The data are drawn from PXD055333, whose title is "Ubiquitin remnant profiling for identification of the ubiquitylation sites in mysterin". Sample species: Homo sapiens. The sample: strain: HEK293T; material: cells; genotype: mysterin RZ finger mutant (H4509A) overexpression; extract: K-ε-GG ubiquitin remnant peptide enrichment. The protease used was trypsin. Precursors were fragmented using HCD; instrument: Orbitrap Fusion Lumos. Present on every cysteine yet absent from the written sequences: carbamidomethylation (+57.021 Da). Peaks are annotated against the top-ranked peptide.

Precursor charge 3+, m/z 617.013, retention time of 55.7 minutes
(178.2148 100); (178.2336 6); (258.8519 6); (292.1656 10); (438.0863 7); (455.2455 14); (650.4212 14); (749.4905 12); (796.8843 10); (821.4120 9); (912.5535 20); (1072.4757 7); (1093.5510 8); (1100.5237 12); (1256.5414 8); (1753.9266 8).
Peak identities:
650.42  y5
749.49  y6 +V
912.55  y7 +Y
1100.52  b9
Sequence: SRKESYSVYVYKVLK [60%]; else anything else [40%]
Neutral mass: 1848.017 Da